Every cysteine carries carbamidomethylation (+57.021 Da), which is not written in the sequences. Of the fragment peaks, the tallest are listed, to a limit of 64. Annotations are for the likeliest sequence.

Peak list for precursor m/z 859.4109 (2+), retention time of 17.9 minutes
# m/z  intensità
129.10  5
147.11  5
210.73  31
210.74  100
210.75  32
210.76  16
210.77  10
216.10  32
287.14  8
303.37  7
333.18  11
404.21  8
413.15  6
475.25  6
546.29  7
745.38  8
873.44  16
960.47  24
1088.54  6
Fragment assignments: b2 = 216.10; y11 = 960.47; y10 = 873.44; y3 = 333.18; y4 = 404.21; y8 = 745.38; b3 = 287.14; y6 = 546.29; y12 = 1088.54; y5 = 475.25; y1-H2O = 129.10; y1 = 147.11
Likeliest peptide: SQATGGQQSGAAQAAAGEK [very high, 99%]
Modifications: none | Calculated monoisotopic mass: 1716.8027 Da | Error: +2.6 ppm | Intensity explained: 40% | Bond coverage: 11 of 18 | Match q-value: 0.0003 | Measured neutral mass: 1716.807 Da | Residues the ladder does not order: S1-Q2, T4-Q7, G10-A11, A12-Q13, G17-E18

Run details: Sample organism: Macrostomum lignano. Sample conditions: strain: DV1; material: tail tissue; extract: deglycosylated. Cleaved with trypsin. Run on Q Exactive, fragmented with HCD.